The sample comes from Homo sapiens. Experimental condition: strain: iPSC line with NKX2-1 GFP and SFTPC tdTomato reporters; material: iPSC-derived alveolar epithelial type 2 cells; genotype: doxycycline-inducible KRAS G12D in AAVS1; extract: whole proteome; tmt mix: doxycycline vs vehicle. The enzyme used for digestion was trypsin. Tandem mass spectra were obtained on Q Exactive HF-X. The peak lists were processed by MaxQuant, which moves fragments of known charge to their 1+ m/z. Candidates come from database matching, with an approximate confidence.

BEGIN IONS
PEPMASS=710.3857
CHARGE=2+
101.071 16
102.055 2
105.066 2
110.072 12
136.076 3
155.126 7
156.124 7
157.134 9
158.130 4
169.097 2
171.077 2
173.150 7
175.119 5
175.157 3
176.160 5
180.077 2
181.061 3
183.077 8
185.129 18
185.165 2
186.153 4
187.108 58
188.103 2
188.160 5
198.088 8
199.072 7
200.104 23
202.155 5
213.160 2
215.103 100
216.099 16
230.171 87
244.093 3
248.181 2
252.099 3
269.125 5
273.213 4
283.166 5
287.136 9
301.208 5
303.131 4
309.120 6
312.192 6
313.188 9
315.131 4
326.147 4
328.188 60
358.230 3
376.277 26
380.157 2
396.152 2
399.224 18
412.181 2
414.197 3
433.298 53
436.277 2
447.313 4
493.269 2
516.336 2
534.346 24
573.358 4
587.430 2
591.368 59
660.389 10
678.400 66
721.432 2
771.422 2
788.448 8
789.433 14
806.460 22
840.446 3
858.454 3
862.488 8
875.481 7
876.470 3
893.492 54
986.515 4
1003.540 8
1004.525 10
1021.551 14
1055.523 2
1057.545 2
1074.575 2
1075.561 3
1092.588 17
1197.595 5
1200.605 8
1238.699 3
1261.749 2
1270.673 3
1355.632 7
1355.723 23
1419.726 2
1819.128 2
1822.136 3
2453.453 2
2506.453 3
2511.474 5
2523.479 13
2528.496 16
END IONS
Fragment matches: y1 at 376.277; y2 at 433.298; y3 at 534.346; y4 at 591.368; y5 at 678.400; y6 at 806.460; y7 at 893.492; y8 at 1021.551; y9 at 1092.588; b2 at 215.103; b3 at 328.188; b4 at 399.224; y3-H2O at 516.336; y4-H2O at 573.358; y5-H2O at 660.389; y6-H2O at 788.448; y6-NH3 at 789.433; y7-H2O at 875.481; y7-NH3 at 876.470; y8-H2O at 1003.540; y8-NH3 at 1004.525; y9-H2O at 1074.575; y9-NH3 at 1075.561; a2 at 187.108; internal IA-CO at 157.134; internal IA at 185.129; internal VI-CO at 185.165; internal QS-CO at 188.103; internal QS-H2O at 198.088; internal AQ at 200.104; internal VI at 213.160; internal QS at 216.099; internal AQS-H2O at 269.125; internal AQS at 287.136; internal SQS at 303.131; internal IAQ at 313.188; Imm-Q at 101.071; tag ion at 230.171
Top candidate: DVIAQSQSGTGK[TMT6plex]
Probability: 0.99
Mods: a TMT 6/10/11-plex tag on K12
Molecular formula: C56[13C]4H103N16[15N]O22
Calculated mass: 1418.7568 Da
Precursor error: +0.0 ppm
Share of listed intensity explained: 75%
Bond coverage: 10 of 11
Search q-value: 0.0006
Source protein: Eukaryotic initiation factor 4A-III (EIF4A3, P38919)
Residues: 77-88
Order not fixed by the main ion series: D1-V2